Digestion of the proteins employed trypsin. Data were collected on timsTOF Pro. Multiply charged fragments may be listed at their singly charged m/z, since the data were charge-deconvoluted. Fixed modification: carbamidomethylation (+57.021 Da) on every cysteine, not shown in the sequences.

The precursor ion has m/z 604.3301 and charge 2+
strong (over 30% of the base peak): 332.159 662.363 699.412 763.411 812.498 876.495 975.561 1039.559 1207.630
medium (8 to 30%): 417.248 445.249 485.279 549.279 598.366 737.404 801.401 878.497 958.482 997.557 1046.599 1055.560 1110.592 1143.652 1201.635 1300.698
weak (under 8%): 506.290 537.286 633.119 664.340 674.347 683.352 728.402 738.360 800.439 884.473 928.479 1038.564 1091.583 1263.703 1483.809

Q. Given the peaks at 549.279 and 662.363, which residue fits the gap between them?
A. A gap of 113.084 fits leucine or isoleucine (L/I), residue mass 113.084.

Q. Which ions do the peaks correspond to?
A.
549.279	y4
662.363	y5
763.411	y6
876.495	y7
1039.559	y8
1110.592	y9
332.159	b3
485.279	y4-CH4SO
598.366	y5-CH4SO
699.412	y6-CH4SO
812.498	y7-CH4SO
975.561	y8-CH4SO
1046.599	y9-CH4SO

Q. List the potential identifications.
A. PAYLTIQM(+15.99)VR (confidence 99%)

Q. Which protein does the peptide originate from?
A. Ubiquitin carboxyl-terminal hydrolase 14 (Usp14, Q9JMA1), residues 321 to 330.

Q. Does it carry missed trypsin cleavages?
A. None present.

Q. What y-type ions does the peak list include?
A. y4, y5, y6, y7, y8 and y9.

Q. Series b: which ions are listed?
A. b3.